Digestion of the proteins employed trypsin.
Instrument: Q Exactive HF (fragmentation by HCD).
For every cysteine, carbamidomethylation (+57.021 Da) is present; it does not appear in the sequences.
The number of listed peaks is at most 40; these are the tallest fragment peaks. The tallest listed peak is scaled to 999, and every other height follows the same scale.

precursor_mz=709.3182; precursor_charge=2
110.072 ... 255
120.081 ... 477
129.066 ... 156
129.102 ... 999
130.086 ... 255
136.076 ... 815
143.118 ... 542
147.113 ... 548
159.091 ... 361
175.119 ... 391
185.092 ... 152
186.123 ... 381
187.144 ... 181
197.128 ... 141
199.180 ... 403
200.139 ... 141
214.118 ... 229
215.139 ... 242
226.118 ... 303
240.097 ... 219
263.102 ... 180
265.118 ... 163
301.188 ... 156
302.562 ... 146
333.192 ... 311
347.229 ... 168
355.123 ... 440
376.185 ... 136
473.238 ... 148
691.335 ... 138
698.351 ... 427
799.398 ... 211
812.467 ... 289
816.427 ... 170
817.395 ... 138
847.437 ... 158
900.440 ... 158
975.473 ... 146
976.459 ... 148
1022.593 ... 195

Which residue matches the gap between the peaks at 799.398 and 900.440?
The spacing of 101.042 matches threonine (T), whose residue mass is 101.048.

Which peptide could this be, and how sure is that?
[Gln->pyro-Glu]-QQDYTTPQYYK (prob. 0.99)

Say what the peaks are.
- y1-H2O, 129.102
- immonium Y, 136.076
- y1, 147.113
- b3, 355.123
- y5, 698.351
- y1-NH3, 130.086
- b2, 240.097
- y6, 799.398
- y7, 900.440
- y3, 473.238

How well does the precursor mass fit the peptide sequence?
Calculation gives m/z 709.3172, hence an error of +1.5 ppm.

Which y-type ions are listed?
y1, y3, y5, y6 and y7.